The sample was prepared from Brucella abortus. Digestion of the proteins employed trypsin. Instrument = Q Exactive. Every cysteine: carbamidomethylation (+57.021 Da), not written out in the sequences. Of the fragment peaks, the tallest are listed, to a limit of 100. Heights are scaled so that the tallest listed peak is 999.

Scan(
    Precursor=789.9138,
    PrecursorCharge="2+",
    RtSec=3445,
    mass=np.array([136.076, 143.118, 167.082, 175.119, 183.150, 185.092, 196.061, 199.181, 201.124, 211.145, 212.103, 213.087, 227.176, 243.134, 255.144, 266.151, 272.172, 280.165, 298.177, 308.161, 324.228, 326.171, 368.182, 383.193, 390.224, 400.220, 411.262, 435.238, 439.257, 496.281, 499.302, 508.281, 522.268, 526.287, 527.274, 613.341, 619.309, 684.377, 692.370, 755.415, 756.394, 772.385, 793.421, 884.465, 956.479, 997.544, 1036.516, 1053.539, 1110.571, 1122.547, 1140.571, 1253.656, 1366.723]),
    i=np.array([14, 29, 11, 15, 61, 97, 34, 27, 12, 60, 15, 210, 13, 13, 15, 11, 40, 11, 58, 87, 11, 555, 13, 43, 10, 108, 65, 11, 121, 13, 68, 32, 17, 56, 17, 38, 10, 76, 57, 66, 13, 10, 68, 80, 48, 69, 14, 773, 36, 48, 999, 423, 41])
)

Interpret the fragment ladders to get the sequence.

From precursor m/z 789.9138 and charge 2+, the neutral mass comes to 1577.813 Da.

y ladder, read from the C-terminal end, beginning with water plus a proton (19.018):
y1 175.119: +156.101 = R
y2 272.172: +97.053 = P
y3 435.238: +163.066 = Y
y4 522.268: +87.030 = S
y6 692.370: +170.102 = a gap consistent with A + V, or G + L/I
y7 793.421: +101.051 = T
y8 956.479: +163.058 = Y
y9 1053.539: +97.060 = P
y10 1140.571: +87.032 = S
y11 1253.656: +113.085 = L/I
Step from the final y ion to the whole peptide (MH+): 325.16 = an unread stretch

b series read N-terminus first; origin at a proton (1.007):
b2 213.087: +212.080 = a gap consistent with D + P
b3 326.171: +113.084 = L/I
b4 439.257: +113.086 = L/I
b5 526.287: +87.030 = S

Combined: [212.080]LLSPYT[170.102]SYPR. These steps give only the mass of each gap. L is written for L/I.

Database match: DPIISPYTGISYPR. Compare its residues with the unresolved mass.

- DP: calculated 212.080, observed 212.080
- GI: calculated 170.106, observed 170.102
Its calculated mass is 1577.809 Da, and the precursor gives 1577.813.

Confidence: 99%
Fragment ions:
  136.076 Y immonium
  175.119 y1
  183.150 PI-CO internal
  185.092 a2
  199.181 II-CO internal
  201.124 IS internal
  211.145 PI internal
  213.087 b2
  227.176 II internal
  255.144 y2-NH3
  272.172 y2
  298.177 a3
  308.161 b3-H2O
  324.228 PII internal
  326.171 b3
  411.262 a4
  435.238 y3
  439.257 b4
  508.281 b5-H2O
  522.268 y4
  526.287 b5
  527.274 y9^2+
  619.309 PYTGIS internal
  692.370 y6
  793.421 y7
  956.479 y8
  1036.516 y9-NH3
  1053.539 y9
  1140.571 y10
  1253.656 y11